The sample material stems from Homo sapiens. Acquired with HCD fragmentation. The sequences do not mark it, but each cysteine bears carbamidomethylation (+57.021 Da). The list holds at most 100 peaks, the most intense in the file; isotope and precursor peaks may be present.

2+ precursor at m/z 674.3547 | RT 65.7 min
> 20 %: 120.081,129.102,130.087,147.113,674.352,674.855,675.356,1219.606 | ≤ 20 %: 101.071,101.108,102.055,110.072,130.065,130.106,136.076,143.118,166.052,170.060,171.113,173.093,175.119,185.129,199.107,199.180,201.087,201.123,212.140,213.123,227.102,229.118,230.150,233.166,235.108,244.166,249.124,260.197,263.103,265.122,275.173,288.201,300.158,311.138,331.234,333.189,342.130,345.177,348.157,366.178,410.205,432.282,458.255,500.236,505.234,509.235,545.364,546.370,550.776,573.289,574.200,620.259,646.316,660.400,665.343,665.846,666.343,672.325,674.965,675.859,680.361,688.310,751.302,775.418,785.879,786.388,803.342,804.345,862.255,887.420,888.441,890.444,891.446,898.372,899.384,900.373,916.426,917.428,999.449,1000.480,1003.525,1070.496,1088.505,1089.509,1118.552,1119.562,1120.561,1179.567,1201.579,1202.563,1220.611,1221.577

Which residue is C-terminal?
K, lysine.

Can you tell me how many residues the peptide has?
12 residues.

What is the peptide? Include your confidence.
{"KTDLDDDITALK": "near certain, 99%"}

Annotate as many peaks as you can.
147.113: y1, 260.197: y2, 331.234: y3, 432.282: y4, 545.364: y5, 660.400: y6, 775.418: y7, 890.444: y8, 1003.525: y9, 1118.552: y10, 1219.606: y11, 230.150: b2, 345.177: b3, 458.255: b4, 573.289: b5, 688.310: b6, 803.342: b7, 916.426: b8, 509.235: b9^2+, 1088.505: b10, 1201.579: b11, 129.102: y1-18, 130.087: y1-17, 550.776: y10-18^2+, 1202.563: y11-17, 212.140: b2-18, 213.123: b2-17, 999.449: b9-18, 500.236: b9-18^2+, 1070.496: b10-18, 101.108: a1, 665.343: precursor-18^2+, 665.846: precursor-17^2+, 674.352: precursor^2+, 173.093: TA internal, 185.129: AL internal, 201.123: DL-28 internal, 229.118: DL internal, 130.106: y1-18 M+1, 546.370: y5 M+1, 666.343: precursor-17^2+ M+1, 674.855: precursor^2+ M+1, 675.356: precursor^2+ M+2, 675.859: precursor^2+ M+3, 804.345: b7 M+1, 891.446: y8 M+1, 917.428: b8 M+1, 1089.509: b10 M+1, 1119.562: y10 M+1, 1120.561: y10 M+2, 1220.611: y11 M+1

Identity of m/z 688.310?
The ion b6 gives the peak at m/z 688.310; it corresponds to the first 6 residues (KTDLDD), charge 1+.

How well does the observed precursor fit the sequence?
By calculation the m/z is 674.3537, which means an error of +1.4 ppm.